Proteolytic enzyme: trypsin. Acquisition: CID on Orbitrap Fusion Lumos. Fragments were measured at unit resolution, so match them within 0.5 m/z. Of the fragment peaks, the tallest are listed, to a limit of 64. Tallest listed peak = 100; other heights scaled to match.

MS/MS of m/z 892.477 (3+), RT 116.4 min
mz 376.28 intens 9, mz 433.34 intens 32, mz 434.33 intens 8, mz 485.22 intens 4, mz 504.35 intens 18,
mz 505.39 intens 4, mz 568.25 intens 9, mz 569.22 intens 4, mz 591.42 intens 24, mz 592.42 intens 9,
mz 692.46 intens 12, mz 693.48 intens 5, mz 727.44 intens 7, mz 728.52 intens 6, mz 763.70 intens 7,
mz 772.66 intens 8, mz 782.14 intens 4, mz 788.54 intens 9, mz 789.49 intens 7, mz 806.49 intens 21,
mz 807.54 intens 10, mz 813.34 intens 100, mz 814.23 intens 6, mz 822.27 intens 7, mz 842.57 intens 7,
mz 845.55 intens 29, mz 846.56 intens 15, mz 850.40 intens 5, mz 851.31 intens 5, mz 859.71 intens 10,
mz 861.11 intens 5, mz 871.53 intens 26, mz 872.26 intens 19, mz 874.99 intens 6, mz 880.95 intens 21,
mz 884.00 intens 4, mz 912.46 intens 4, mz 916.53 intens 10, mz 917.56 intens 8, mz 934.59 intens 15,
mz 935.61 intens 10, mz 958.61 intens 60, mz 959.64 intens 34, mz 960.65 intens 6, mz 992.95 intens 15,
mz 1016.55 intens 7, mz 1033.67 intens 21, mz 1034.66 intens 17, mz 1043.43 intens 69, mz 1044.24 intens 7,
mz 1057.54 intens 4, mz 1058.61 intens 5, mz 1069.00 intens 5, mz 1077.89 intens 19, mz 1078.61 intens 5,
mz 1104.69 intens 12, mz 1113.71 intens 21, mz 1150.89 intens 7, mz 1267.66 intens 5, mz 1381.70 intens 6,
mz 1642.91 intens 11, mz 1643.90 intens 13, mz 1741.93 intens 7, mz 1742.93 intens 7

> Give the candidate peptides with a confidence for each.
  (tmt)-SAENTILPEEETVVQNTSAGK(tmt) (very strong)

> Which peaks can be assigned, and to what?
y1 at 376.28 | y2 at 433.34 | y3 at 504.35 | y4 at 591.42 | y5 at 692.46 | y6 at 806.49 | y7 at 934.59 | y8 at 1033.67 | y14 2+ at 859.71 | b6 at 845.55 | b7 at 958.61 | b12 2+ at 772.66 | b13 at 1642.91 | b13 2+ at 822.27 | b14 at 1741.93 | b14 2+ at 871.53 | b16 2+ at 992.95 | b17 2+ at 1043.43 | b20 2+ at 1150.89 | y6-H2O at 788.54 | y8-NH3 at 1016.55 | b13-H2O 2+ at 813.34 | b18-H2O 2+ at 1077.89 | y2 13C at 434.33 | y3 13C at 505.39 | y4 13C at 592.42 | y5 13C at 693.48 | y6 13C at 807.54 | b6 13C at 846.56 | b7 13C at 959.64 | y8 13C at 1034.66 | b13 13C at 1643.90 | b14 13C at 1742.93

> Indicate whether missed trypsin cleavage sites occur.
No site was missed.